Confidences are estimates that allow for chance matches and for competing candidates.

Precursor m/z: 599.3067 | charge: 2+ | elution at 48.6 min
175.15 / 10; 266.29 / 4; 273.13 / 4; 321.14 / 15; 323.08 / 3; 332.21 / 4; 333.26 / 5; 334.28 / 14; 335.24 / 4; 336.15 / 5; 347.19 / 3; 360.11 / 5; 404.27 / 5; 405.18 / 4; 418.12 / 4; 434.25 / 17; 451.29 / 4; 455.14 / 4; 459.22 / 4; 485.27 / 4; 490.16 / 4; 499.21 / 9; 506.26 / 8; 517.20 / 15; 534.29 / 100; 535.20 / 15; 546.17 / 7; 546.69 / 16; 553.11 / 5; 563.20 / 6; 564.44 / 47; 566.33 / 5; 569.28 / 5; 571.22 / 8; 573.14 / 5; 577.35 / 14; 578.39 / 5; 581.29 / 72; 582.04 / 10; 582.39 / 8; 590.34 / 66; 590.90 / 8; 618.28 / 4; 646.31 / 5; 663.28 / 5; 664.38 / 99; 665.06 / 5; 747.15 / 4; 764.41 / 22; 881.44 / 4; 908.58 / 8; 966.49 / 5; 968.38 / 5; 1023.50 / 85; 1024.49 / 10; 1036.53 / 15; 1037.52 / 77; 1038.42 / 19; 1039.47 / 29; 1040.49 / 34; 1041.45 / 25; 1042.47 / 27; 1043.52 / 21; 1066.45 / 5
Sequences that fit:
1) (+304.21)-ETEPFDR, probability 99%
PTMs: a TMTpro tag on the N-terminus
Formula: C46[13C]7H81N11[15N]2O18
Calculated mass: 1196.5998 Da
Mass error: -0.8 ppm
Source protein: isochorismate synthase (KY5_3429, A0A291QAC0)
Position in protein: 327-333
Protein's organism: Streptomyces formicae
Order not shown by the fragments: P4-F5
Explained peaks: 175.15 y1, 273.13 y2-17, 332.21 y5(2+), 434.25 b1, 517.20 y4-17 or b2-18, 534.29 y4, 535.20 y4 isotope, 590.34 parent-18(2+), 663.28 y5, 664.38 b3, 764.41 y6, 908.58 b5, 1023.50 b6, 1024.49 b6 isotope

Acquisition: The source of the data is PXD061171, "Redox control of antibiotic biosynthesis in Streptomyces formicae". The specimen is from Streptomyces formicae. Proteolysis: trypsin. MS instrument: Orbitrap Eclipse | fragmentation: CID. Fragments were measured at unit resolution, so match them within 0.5 m/z.